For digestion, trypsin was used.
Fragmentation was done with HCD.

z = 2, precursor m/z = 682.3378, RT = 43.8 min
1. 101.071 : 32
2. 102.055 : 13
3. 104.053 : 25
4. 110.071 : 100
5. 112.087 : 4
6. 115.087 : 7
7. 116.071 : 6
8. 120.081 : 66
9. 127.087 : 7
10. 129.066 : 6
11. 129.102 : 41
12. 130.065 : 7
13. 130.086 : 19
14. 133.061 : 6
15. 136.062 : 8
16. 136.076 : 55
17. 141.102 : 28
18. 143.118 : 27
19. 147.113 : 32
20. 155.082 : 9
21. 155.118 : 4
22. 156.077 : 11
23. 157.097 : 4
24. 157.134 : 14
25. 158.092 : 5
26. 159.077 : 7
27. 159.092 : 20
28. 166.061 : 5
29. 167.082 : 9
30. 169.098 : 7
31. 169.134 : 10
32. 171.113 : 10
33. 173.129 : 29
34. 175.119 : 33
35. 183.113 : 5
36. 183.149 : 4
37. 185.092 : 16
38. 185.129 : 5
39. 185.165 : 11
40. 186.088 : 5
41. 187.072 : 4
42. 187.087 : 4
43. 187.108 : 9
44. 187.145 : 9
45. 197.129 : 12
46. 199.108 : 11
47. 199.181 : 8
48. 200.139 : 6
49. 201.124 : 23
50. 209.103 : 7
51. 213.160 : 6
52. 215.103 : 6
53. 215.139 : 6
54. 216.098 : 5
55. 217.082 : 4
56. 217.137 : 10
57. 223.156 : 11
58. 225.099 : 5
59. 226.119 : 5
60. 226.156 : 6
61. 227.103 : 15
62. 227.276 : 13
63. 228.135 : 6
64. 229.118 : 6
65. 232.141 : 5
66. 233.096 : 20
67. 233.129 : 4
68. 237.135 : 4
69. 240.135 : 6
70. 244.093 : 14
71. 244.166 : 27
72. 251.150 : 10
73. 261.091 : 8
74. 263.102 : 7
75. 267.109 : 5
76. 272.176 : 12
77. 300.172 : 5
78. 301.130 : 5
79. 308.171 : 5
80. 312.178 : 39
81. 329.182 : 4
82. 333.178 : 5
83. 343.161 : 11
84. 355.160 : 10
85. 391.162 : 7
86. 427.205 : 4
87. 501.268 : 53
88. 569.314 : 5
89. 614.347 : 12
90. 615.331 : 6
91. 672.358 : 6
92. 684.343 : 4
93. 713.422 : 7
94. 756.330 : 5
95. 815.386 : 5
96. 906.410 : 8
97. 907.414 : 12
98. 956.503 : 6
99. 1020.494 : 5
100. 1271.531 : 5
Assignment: EMFDQVIPAADK
P(correct): 85%
Modified residues: none
Elemental formula: C60H94N14O20S
Calculated monoisotopic mass: 1362.6490 Da
Precursor mass error: +8.9 ppm
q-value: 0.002
Termini: one end was not made by the enzyme
Residues the ladder does not order: E1-M2, D4-Q5, P8-A9, A10-D11
Fragment matches:
101.071 Q immonium
102.055 a1
104.053 M immonium
120.081 F immonium
129.102 y1-H2O
130.086 y1-NH3
147.113 y1
233.096 a2
240.135 int. PAA
261.091 b2
333.178 y3
343.161 int. DQV
355.160 int. PAAD
391.162 int. FDQ
501.268 y5
614.347 y6
713.422 y7
956.503 y9